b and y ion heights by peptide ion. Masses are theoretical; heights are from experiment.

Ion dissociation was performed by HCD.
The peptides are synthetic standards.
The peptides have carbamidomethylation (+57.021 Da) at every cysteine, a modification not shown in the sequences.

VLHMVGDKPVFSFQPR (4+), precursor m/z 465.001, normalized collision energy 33
136.589[3%] [y(2)^2+];
175.119[51%] [y(1)];
213.160[3%] [b(2)];
272.172[100%] [y(2)];
274.153[4%] [y(4)^2+];
350.219[48%] [b(3)];
400.230[56%] [y(3)];
481.259[24%] [b(4)];
489.264[7%] [y(8)^2+];
489.265[7%] [b(9)^2+];
538.800[4%] [b(10)^2+];
547.299[38%] [y(4)];
580.328[17%] [b(5)];
612.334[4%] [b(11)^2+];
634.331[43%] [y(5)];
655.850[4%] [b(12)^2+];
752.376[10%] [b(7)];
754.390[5%] [y(13)^2+];
781.399[22%] [y(6)];
880.468[9%] [y(7)];
880.471[9%] [b(8)];
977.520[21%] [y(8)];
977.524[21%] [b(9)]

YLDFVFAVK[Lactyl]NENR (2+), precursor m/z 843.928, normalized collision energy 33
175.119[13%] [y(1)];
277.155[18%] [b(2)];
289.162[8%] [y(2)];
392.182[44%] [b(3)];
416.220[1%] [y(6)^2+];
418.204[3%] [y(3)];
532.247[12%] [y(4)];
539.250[7%] [b(4)];
638.318[2%] [b(5)];
732.363[28%] [y(5)];
831.432[31%] [y(6)];
856.424[1%] [b(7)];
902.469[43%] [y(7)];
1049.537[100%] [y(8)];
1148.606[29%] [y(9)];
1295.674[12%] [y(10)];
1410.701[24%] [y(11)]

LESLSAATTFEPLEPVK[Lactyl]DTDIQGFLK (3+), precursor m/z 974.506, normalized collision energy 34
147.113[20%] [y(1)];
243.134[33%] [b(2)];
260.197[22%] [y(2)];
330.166[16%] [b(3)];
407.265[10%] [y(3)];
464.287[36%] [y(4)];
592.345[20%] [y(5)];
601.319[3%] [b(6)];
618.827[8%] [y(10)^2+];
668.361[4%] [y(11)^2+];
672.356[5%] [b(7)];
705.429[29%] [y(6)];
716.888[49%] [y(12)^2+];
820.456[14%] [y(7)];
886.477[7%] [y(15)^2+];
921.504[34%] [y(8)];
1036.531[58%] [y(9)];
1150.563[9%] [b(11)];
1236.647[59%] [y(10)];
1335.715[14%] [y(11)];
1432.768[100%] [y(12)];
1561.811[9%] [y(13)];
1771.948[10%] [y(15)]

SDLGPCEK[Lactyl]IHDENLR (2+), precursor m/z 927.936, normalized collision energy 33
175.119[21%] [y(1)];
203.066[10%] [b(2)];
288.203[7%] [y(2)];
316.150[8%] [b(3)];
402.246[13%] [y(3)];
531.289[31%] [y(4)];
646.315[36%] [y(5)];
770.365[73%] [y(12)^2+];
783.374[100%] [y(6)];
896.458[52%] [y(7)];
1096.575[36%] [y(8)];
1225.617[25%] [y(9)];
1539.722[28%] [y(12)]

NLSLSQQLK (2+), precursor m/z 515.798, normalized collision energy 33
147.113[4%] [y(1)];
228.134[25%] [b(2)];
260.197[2%] [y(2)];
302.177[2%] [y(5)^2+];
315.166[11%] [b(3)];
428.250[2%] [b(4)];
516.314[21%] [y(4)];
603.346[63%] [y(5)];
716.430[33%] [y(6)];
803.462[100%] [y(7)];
916.546[15%] [y(8)]

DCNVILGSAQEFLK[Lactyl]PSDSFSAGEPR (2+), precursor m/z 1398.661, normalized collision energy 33
175.119[18%] [y(1)];
272.172[38%] [y(2)];
458.236[6%] [y(4)];
616.305[6%] [y(6)];
772.366[8%] [b(7)];
850.405[31%] [y(8)];
1149.517[100%] [y(11)];
1349.633[18%] [y(12)];
1462.717[7%] [y(13)]